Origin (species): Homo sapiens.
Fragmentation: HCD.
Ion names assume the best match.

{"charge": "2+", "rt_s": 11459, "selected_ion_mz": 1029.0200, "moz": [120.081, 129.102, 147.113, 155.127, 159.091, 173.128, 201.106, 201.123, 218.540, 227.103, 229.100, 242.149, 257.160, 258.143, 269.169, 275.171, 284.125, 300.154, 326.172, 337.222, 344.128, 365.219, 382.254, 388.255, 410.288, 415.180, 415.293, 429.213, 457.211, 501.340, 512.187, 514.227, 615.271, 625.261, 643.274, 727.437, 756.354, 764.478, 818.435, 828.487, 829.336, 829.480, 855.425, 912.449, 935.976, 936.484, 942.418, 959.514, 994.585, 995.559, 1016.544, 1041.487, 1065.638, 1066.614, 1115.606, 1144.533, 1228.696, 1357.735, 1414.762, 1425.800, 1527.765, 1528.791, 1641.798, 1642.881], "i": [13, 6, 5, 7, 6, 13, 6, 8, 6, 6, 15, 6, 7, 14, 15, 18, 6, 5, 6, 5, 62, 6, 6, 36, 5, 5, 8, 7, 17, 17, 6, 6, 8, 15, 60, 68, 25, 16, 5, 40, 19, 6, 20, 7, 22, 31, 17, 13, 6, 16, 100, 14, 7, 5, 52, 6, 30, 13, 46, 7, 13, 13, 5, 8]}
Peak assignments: 147.113 y1 | 275.171 y2 | 388.255 y3 | 501.340 y4 | 727.437 y6 | 828.487 y7 | 959.514 y8 | 1016.544 y9 | 1115.606 y10 | 1228.696 y11 | 1357.735 y12 | 1414.762 y13 | 1642.881 y15 | 935.976 y17(2+) | 284.125 b3 | 643.274 b6 | 829.336 b8 | 942.418 b9 | 1041.487 b10 | 129.102 y1-H2O | 257.160 y2-H2O | 258.143 y2-NH3 | 512.187 b5-H2O | 625.261 b6-H2O | 201.106 internal PM-CO | 227.103 internal EP | 229.100 internal PM | 242.149 internal IQ | 300.154 internal LGE | 344.128 internal PMD | 415.180 internal DLGE | 457.211 internal PMDL | 936.484 y17(2+) iso1
Proposed sequence: GEPMDLGELVGMTPEIIQK
ID confidence: almost certain
Mods: none
Molecular formula: C89H149N21O30S2
Calculated mass: 2056.0221 Da
Precursor error: +1.6 ppm
Source protein: Pre-mRNA-processing factor 19 (PRPF19, Q9UMS4)
Organism: Homo sapiens